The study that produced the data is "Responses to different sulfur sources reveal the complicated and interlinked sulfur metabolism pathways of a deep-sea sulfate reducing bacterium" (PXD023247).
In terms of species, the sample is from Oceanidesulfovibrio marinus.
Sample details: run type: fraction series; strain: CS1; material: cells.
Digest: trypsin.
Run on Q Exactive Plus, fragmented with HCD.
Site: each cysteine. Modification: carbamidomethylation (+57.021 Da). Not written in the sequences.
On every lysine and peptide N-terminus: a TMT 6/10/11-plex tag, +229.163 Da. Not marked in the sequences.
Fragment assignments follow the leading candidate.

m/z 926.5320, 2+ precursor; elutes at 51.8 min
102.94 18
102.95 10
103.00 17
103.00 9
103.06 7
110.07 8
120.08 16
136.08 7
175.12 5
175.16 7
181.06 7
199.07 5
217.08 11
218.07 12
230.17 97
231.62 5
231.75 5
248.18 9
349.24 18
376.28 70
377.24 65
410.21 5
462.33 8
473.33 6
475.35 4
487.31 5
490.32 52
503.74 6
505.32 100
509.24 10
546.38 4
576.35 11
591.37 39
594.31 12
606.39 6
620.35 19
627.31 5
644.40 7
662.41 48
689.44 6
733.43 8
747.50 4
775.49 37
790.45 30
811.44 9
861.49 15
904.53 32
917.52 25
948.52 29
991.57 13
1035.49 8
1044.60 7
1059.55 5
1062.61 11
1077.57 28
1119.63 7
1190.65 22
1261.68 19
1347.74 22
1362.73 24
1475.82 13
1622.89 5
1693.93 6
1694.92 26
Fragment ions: 376.28 [y1 +K]; 505.32 [y2 +E]; 620.35 [y3 +D]; 733.43 [y4 +L]; 790.45 [y5 +G]; 861.49 [y6 +A]; 948.52 [y7 +S]; 1077.57 [y8 +E]; 1190.65 [y9 +I]; 1261.68 [y10 +A]; 1362.73 [y11 +T]; 1475.82 [y12 +L]; 377.24 [b1 +F]; 490.32 [b2 +L]; 591.37 [b3 +T]; 662.41 [b4 +A]; 775.49 [b5 +I]; 904.53 [b6 +E]; 991.57 [b7 +S]; 1062.61 [b8 +A]; 1119.63 [b9 +G]; 1347.74 [b11 +LD]; 487.31 [y2-H2O]; 1059.55 [y8-H2O]; 644.40 [b4-H2O]; 1044.60 [b8-H2O]; 349.24 [a1]; 462.33 [a2]; 747.50 [a5]; 917.52 [precursor-H2O++]; 199.07 [internal ES-H2O]; 217.08 [internal ES]; 120.08 [F immonium]; 230.17 [whole tag]
Rank 1: FLTAIESAGLDEK
Estimated probability: 0.99
Other candidates: none found
PTMs: only the fixed ones
Precursor error: +5.4 ppm
Bond coverage: 12 of 12